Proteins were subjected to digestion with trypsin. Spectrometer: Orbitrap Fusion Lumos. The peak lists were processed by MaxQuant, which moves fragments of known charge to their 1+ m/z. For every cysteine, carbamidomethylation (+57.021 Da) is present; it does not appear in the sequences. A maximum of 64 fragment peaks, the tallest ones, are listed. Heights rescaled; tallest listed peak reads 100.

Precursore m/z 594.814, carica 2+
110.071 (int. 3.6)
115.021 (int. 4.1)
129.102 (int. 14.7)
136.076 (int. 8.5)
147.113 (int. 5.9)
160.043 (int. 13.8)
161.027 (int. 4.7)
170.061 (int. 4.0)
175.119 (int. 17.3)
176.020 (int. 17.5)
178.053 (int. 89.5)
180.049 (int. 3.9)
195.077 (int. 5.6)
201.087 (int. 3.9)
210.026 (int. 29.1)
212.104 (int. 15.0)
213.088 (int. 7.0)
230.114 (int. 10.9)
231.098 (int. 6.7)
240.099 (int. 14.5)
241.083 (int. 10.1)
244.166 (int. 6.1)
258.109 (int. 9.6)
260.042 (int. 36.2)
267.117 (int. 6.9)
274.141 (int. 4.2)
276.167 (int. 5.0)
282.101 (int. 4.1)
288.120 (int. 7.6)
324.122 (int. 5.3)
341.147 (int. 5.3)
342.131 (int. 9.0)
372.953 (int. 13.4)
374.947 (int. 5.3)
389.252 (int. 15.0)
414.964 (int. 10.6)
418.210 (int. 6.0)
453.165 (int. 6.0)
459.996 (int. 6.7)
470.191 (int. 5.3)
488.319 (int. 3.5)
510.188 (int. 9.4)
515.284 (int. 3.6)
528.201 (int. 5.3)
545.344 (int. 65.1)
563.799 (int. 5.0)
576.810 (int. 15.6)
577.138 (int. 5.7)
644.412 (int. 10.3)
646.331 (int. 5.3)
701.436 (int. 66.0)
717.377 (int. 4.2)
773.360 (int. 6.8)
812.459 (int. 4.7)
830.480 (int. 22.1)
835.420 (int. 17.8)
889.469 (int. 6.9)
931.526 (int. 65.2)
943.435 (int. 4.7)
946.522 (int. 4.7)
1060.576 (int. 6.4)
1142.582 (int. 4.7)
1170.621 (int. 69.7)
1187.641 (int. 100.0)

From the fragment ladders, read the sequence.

From precursor m/z 594.814 and charge 2+, the neutral mass comes to 1187.613 Da.

y ladder (C-terminus first), start = water + proton (19.018):
y1 175.119: +156.101 = R
y2 276.167: +101.048 = T
y3 389.252: +113.085 = L/I
y4 488.319: +99.067 = V
y5 545.344: +57.025 = G
y6 644.412: +99.068 = V
y7 701.436: +57.024 = G
y8 830.480: +129.044 = E
y9 931.526: +101.046 = T
y10 1060.576: +129.050 = E
Difference between MH+ and the last y ion: 128.04 = Q

Spectrum assigned to QETEGVGVITR (calc. 1187.615 Da). The mass differences alone cannot distinguish L from I.

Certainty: 99%
Ion assignments:
175.119	y1
230.114	a2
240.099	b2-H2O
241.083	b2-NH3
258.109	b2
276.167	y2
288.120	int. TEG
341.147	b3-H2O
342.131	b3-NH3
389.252	y3
470.191	b4-H2O
488.319	y4
528.201	b5-NH3
545.344	y5
644.412	y6
701.436	y7
812.459	y8-H2O
830.480	y8
931.526	y9
1060.576	y10